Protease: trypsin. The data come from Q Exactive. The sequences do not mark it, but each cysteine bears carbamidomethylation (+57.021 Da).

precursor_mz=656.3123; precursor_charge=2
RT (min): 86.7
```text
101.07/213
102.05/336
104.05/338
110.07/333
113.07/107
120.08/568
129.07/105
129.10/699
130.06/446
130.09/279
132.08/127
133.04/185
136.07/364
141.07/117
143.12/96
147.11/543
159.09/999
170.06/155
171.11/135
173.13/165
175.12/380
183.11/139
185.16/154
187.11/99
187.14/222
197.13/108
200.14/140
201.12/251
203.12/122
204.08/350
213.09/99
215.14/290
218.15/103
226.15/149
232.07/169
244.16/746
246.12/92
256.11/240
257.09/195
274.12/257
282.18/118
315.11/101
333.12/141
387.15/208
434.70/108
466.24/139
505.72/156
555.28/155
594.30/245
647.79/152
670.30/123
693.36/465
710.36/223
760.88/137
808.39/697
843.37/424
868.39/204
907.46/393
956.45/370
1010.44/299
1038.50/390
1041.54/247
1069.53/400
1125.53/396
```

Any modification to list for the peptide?
Nope.

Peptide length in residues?
10 residues long.

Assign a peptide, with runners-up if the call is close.
WSMVDVQYQR [firm]

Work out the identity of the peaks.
{"101.07": "imm Q", "104.05": "imm M", "136.07": "imm Y", "159.09": "imm W", "175.12": "y1", "246.12": "a2", "256.11": "b2-18", "274.12": "b2", "387.15": "b3-18", "466.24": "y3", "594.30": "y4", "647.79": "precursor-17^2+", "693.36": "y5", "808.39": "y6", "907.46": "y7", "1038.50": "y8", "1125.53": "y9"}

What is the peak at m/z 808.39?
m/z 808.39 is identified as y6, representing the last 6 residues (DVQYQR), charge 1+.

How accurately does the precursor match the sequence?
The mass error is +1.7 ppm, as the calculated m/z is 656.3112.

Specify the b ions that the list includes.
b2.